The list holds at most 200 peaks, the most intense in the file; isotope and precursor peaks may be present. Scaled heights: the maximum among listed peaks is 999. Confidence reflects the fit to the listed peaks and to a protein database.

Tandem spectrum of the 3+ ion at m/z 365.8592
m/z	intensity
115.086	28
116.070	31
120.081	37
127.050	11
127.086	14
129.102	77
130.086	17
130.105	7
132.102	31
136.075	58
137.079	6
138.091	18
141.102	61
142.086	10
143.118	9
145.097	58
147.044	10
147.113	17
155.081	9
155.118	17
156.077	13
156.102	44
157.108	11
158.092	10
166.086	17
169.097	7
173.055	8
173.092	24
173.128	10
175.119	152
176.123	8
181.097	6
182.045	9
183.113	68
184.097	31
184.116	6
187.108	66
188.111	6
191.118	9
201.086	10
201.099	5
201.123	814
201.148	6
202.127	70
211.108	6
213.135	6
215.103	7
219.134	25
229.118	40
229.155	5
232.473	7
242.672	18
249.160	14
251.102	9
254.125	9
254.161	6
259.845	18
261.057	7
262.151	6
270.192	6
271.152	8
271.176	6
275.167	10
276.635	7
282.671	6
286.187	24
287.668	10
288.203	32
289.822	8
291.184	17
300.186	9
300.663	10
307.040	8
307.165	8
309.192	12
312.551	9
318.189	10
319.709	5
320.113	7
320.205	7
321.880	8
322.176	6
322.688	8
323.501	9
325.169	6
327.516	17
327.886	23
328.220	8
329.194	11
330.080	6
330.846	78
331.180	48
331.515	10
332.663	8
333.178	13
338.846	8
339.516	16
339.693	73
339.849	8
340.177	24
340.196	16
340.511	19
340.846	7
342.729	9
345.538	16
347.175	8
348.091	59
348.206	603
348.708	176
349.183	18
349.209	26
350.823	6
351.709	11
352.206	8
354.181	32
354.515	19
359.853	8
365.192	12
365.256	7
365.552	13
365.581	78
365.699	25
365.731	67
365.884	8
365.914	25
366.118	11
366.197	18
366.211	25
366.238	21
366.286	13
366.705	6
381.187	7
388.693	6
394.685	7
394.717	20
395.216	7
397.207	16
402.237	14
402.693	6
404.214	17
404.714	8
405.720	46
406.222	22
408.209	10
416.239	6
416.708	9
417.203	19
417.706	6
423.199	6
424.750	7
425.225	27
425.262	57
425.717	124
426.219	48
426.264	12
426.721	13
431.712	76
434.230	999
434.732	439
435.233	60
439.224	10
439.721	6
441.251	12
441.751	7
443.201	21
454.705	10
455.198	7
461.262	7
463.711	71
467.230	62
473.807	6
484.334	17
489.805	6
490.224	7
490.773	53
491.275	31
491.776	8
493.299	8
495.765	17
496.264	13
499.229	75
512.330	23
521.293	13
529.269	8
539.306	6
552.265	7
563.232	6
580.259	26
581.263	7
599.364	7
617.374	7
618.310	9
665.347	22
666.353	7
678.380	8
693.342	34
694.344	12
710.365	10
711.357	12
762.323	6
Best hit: DLGDNRHLR 99%
Mods: none
Chemical formula: C44H74N18O15
Theoretical neutral mass: 1094.5581 Da
Mass error: -2.1 ppm
Matched intensity: 60%
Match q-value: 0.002
Source protein: Reticulon-4 receptor-like 2 (RTN4RL2, Q86UN3)
Organism: Homo sapiens
Precursor neutral mass: 1094.556 Da
Peak identities:
157.108 y(1)-H2O
158.092 y(1)-NH3
173.055 int. GD
175.119 y(1)
176.123 y(1) M+1
201.123 a(2)
202.127 a(2) M+1
211.108 b(2)-H2O
213.135 y(3)^2
229.118 b(2)
270.192 y(2)-H2O
271.152 int. NR
271.176 y(2)-NH3
282.671 y(4)-NH3^2
288.203 y(2)
289.822 y(7)^3
291.184 y(4)^2
327.516 y(8)^3
339.693 y(5)-NH3^2
340.196 y(5)-NH3^2 M+1
348.206 y(5)^2
348.708 y(5)^2 M+1
349.209 y(5)^2 M+2
359.853 precursor-H2O^3
397.207 y(6)-NH3^2
405.720 y(6)^2
406.222 y(6)^2 M+1
408.209 int. NRH
425.225 y(7)-H2O^2
425.262 y(3)
425.717 y(7)-NH3^2
426.219 y(7)-NH3^2 M+1
426.264 y(3) M+1
426.721 y(7)-NH3^2 M+2
434.230 y(7)^2
434.732 y(7)^2 M+1
435.233 y(7)^2 M+2
443.201 int. GDNR
490.773 y(8)^2
491.275 y(8)^2 M+1
491.776 y(8)^2 M+2
521.293 int. NRHL
678.380 y(5)-NH3

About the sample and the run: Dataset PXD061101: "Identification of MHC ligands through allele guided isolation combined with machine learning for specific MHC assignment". The sample is from Homo sapiens. Sample details: strain: LP-1; material: cell line MHC class I immunopeptides; extract: 50% acetonitrile C18 elution. The peptides were not produced by a protease digestion step. The fragmentation method was HCD, and the measurements were made on Q Exactive.